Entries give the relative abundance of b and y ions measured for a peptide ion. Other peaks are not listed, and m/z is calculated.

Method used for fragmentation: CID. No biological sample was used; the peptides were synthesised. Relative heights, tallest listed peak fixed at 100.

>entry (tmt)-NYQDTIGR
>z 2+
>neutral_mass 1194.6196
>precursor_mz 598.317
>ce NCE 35
175.119 ... 2 (y1) / 232.140 ... 2 (y2) / 344.213 ... 8 (b1)
345.224 ... 3 (y3) / 446.272 ... 95 (y4) / 507.276 ... 7 (b2)
561.299 ... 4 (y5) / 635.335 ... 9 (b3) / 689.358 ... 4 (y6)
750.362 ... 100 (b4) / 851.410 ... 15 (b5) / 852.421 ... 14 (y7)
964.494 ... 11 (b6) / 1021.515 ... 11 (b7)

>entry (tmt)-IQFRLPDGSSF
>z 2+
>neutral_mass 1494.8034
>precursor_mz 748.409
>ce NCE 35
343.254 ... 5 (b1) / 444.287 ... 2 (b5^2) / 471.313 ... 6 (b2)
492.813 ... 2 (b6^2) / 550.327 ... 100 (b7^2) / 578.837 ... 2 (b8^2)
609.251 ... 7 (y6) / 618.381 ... 2 (b3) / 622.353 ... 6 (b9^2)
665.869 ... 7 (b10^2) / 722.336 ... 3 (y7) / 774.482 ... 4 (b4)
878.437 ... 2 (y8) / 887.566 ... 3 (b5) / 1025.505 ... 4 (y9)
1153.564 ... 8 (y10)

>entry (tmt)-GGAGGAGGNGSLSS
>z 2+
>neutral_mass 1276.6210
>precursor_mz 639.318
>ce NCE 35
193.082 ... 1 (y2) / 306.166 ... 2 (y3) / 415.250 ... 4 (b3)
450.219 ... 2 (y5) / 472.272 ... 4 (b4) / 529.293 ... 7 (b5)
564.262 ... 5 (y6) / 600.330 ... 12 (b6) / 621.284 ... 100 (y7)
657.352 ... 3 (b7) / 678.305 ... 4 (y8) / 714.373 ... 2 (b8)
806.364 ... 2 (y10) / 828.416 ... 5 (b9) / 863.385 ... 2 (y11)
885.438 ... 3 (b10) / 934.422 ... 1 (y12) / 972.470 ... 9 (b11)
1085.554 ... 11 (b12)

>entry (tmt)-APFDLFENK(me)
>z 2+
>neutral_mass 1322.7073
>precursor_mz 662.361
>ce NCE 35
275.171 ... 61 (y2) / 276.145 ... 6 (y4^2) / 301.207 ... 71 (b1)
390.200 ... 9 (y6^2) / 398.260 ... 2 (b2) / 404.214 ... 12 (y3)
463.735 ... 1 (y7^2) / 512.261 ... 5 (y8^2) / 545.328 ... 15 (b3)
551.282 ... 13 (y4) / 664.366 ... 2 (y5) / 773.440 ... 40 (b5)
779.393 ... 6 (y6) / 920.508 ... 30 (b6) / 926.462 ... 2 (y7)
1023.515 ... 90 (y8) / 1049.551 ... 100 (b7) / 1163.593 ... 16 (b8)

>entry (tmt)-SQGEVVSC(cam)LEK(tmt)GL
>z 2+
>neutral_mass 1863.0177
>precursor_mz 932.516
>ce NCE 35
317.202 ... 7 (b1) / 445.261 ... 11 (b2) / 502.282 ... 10 (b3)
518.289 ... 1 (y7^2) / 546.381 ... 39 (y3) / 631.325 ... 57 (b4)
675.424 ... 17 (y4) / 710.389 ... 2 (y11^2) / 730.393 ... 54 (b5)
774.419 ... 2 (y12^2) / 788.508 ... 16 (y5) / 829.462 ... 58 (b6)
838.458 ... 100 (b11^2) / 866.969 ... 38 (b12^2) / 916.494 ... 12 (b7)
948.539 ... 15 (y6) / 1035.571 ... 78 (y7) / 1076.524 ... 11 (b8)
1134.639 ... 46 (y8) / 1189.608 ... 11 (b9) / 1233.707 ... 35 (y9)
1318.651 ... 37 (b10) / 1362.750 ... 7 (y10) / 1419.771 ... 22 (y11)
1547.830 ... 6 (y12)

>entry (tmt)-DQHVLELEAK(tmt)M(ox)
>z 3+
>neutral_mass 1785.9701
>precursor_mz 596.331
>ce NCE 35
305.661 ... 15 (b3^2) / 345.197 ... 8 (b1) / 355.195 ... 33 (b4^2)
411.737 ... 21 (b5^2) / 418.741 ... 3 (y5^2) / 473.256 ... 6 (b2)
476.258 ... 100 (b6^2) / 523.311 ... 28 (y2) / 532.801 ... 36 (b7^2)
539.804 ... 4 (y7^2) / 597.322 ... 4 (b8^2) / 610.315 ... 15 (b3)
632.840 ... 25 (b9^2) / 709.383 ... 14 (b4) / 721.897 ... 4 (y10^2)
723.391 ... 28 (y4) / 811.469 ... 4 (b10^2) / 822.467 ... 6 (b5)
836.475 ... 11 (y5) / 951.510 ... 4 (b6) / 965.518 ... 8 (y6)
1064.594 ... 1 (b7) / 1078.602 ... 6 (y7)

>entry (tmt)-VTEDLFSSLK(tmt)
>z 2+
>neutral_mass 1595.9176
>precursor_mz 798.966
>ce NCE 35
329.239 ... 16 (b1) / 376.276 ... 23 (y1) / 430.286 ... 8 (b2)
489.360 ... 11 (y2) / 559.329 ... 15 (b3) / 576.392 ... 19 (y3)
663.424 ... 33 (y4) / 674.356 ... 100 (b4) / 787.440 ... 23 (b5)
810.492 ... 25 (y5) / 923.576 ... 82 (y6) / 934.508 ... 25 (b6)
1021.540 ... 14 (b7) / 1038.603 ... 25 (y7) / 1108.572 ... 8 (b8)
1167.646 ... 12 (y8) / 1221.656 ... 7 (b9) / 1268.694 ... 47 (y9)

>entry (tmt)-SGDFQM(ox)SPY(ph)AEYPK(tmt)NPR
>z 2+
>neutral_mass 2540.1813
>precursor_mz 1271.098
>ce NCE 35
374.224 ... 1 (b2) / 386.215 ... 4 (y3) / 489.251 ... 57 (b3)
636.319 ... 19 (b4) / 723.853 ... 1 (y9^2) / 743.473 ... 3 (y4)
764.378 ... 28 (b5) / 772.379 ... 3 (y10^2) / 815.895 ... 1 (y11^2)
840.525 ... 100 (y5) / 889.413 ... 2 (y12^2) / 911.413 ... 15 (b6)
953.442 ... 1 (y13^2) / 998.445 ... 22 (b7) / 1003.589 ... 77 (y6)
1026.976 ... 15 (y14^2) / 1078.494 ... 2 (b14^2) / 1084.490 ... 3 (y15^2)
1095.498 ... 10 (b8) / 1113.000 ... 7 (y16^2) / 1132.631 ... 15 (y7)
1135.516 ... 2 (b15^2) / 1184.042 ... 8 (b16^2) / 1203.668 ... 25 (y8)
1338.527 ... 4 (b9) / 1409.565 ... 5 (b10) / 1446.698 ... 8 (y9)
1538.607 ... 23 (b11) / 1543.751 ... 39 (y10) / 1630.783 ... 21 (y11)
1701.671 ... 30 (b12) / 1777.818 ... 4 (y12)

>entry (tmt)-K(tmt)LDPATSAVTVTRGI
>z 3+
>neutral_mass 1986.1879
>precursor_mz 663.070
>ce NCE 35
294.218 ... 2 (b1^2) / 350.760 ... 2 (b2^2) / 408.273 ... 100 (b3^2)
408.751 ... 46 (y8^2) / 446.272 ... 1 (y4) / 456.800 ... 1 (b4^2)
492.318 ... 3 (b5^2) / 542.842 ... 1 (b6^2) / 545.341 ... 2 (y5)
586.835 ... 6 (y12^2) / 587.428 ... 1 (b1) / 621.877 ... 9 (b8^2)
644.349 ... 1 (y13^2) / 646.388 ... 6 (y6) / 671.411 ... 2 (b9^2)
700.512 ... 1 (b2) / 745.457 ... 5 (y7) / 815.539 ... 3 (b3)
816.494 ... 2 (y8) / 903.526 ... 3 (y9) / 1004.573 ... 3 (y10)
1172.663 ... 39 (y12)

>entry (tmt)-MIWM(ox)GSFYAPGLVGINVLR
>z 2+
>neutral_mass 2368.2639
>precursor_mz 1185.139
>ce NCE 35
361.211 ... 7 (b1) / 474.295 ... 20 (b2) / 660.374 ... 20 (b3)
671.420 ... 13 (y6) / 770.488 ... 7 (y7) / 1037.647 ... 100 (y10)
1098.531 ... 7 (b7) / 1108.684 ... 40 (y11) / 1261.595 ... 20 (b8)
1271.747 ... 27 (y12) / 1332.632 ... 33 (b9) / 1418.815 ... 13 (y13)
1505.848 ... 7 (y14) / 1562.869 ... 27 (y15) / 1895.984 ... 7 (y17)

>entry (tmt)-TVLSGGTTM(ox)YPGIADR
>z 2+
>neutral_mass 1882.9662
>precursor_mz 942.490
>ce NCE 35
430.286 ... 100 (b2) / 543.370 ... 100 (b3) / 628.341 ... 100 (y6)
630.402 ... 100 (b4) / 791.405 ... 50 (y7) / 1254.578 ... 50 (y12)
1256.639 ... 100 (b10) / 1341.610 ... 100 (y13) / 1454.694 ... 100 (y14)
1709.862 ... 100 (b15)